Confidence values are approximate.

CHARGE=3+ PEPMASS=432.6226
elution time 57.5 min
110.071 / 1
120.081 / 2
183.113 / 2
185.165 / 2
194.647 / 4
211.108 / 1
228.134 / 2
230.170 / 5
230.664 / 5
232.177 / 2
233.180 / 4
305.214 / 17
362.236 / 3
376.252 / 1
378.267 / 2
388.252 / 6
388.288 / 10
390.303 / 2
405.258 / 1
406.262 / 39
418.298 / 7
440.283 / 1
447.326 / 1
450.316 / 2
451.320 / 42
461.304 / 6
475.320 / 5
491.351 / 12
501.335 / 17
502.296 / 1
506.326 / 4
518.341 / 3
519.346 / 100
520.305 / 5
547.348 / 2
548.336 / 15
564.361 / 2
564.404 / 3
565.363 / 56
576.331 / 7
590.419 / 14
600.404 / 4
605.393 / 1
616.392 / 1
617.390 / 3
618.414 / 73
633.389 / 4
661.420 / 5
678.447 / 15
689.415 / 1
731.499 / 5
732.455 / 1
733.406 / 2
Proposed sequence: (+304.21)-TIVIGGK(+304.21) 0.30; alternatively (+304.21)-TVIIGGK(+304.21) 0.20; alternatively (+304.21)-TVLLGGK(+304.21) 0.20
Marked peaks, taking the likeliest candidate: internal-IGG = 228.13, whole tag = 305.21, a1 = 378.27, b1 = 406.26, y1 = 451.32, a2 = 491.35, b2-18 = 501.34, b2 = 519.35, y3-18 = 547.35, y3-17 = 548.34, y3 = 565.36, a3 = 590.42, b3-18 = 600.40, b3 = 618.41, y4-17 = 661.42, y4 = 678.45, b4 = 731.50

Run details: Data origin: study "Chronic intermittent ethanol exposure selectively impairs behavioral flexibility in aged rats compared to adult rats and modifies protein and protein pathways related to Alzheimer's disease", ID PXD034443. Source species: Rattus norvegicus. Experimental condition: material: hippocampus; time: aged (70 weeks old at start); tmt mix: ethanol gavage and water gavage rats; fraction: 18. Proteolysis was carried out with trypsin. The mass spectrometer used for acquisition was Q Exactive HF.